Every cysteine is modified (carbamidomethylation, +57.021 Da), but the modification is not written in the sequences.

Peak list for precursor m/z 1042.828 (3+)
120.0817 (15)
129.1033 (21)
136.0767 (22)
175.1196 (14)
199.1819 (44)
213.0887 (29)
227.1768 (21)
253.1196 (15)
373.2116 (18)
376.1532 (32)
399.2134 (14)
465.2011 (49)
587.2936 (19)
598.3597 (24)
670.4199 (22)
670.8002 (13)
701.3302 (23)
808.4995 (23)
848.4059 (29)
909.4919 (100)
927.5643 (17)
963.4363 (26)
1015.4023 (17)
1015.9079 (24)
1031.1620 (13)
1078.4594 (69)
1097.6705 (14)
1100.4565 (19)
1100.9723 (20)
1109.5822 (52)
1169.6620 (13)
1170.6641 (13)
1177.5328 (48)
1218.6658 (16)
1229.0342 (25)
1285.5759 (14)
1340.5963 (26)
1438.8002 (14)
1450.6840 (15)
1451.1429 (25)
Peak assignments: 120.0817 = immonium F; 136.0767 = immonium Y; 175.1196 = y1; 199.1819 = a2; 227.1768 = b2; 399.2134 = y3; 587.2936 = y5; 670.4199 = b6; 670.8002 = y11^2; 701.3302 = y6; 848.4059 = y7; 927.5643 = b9; 963.4363 = y8; 1015.4023 = y18^2; 1015.9079 = y18^2 iso1; 1078.4594 = y9; 1097.6705 = b11; 1100.4565 = y20^2; 1177.5328 = y10; 1229.0342 = y23^2; 1285.5759 = y24^2; 1340.5963 = y11
Putative IDs:
1. LISDKIGSLGLGTGEDDDYVDDFNSTSHR - high
Monoisotopic mass: 3125.4425 Da
Explained intensity: 52%
Bonds covered: 14 of 28
Measured neutral mass: 3125.462 Da

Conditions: Biological source: Homo sapiens. Proteins were digested with trypsin. Fragmentation mode: HCD.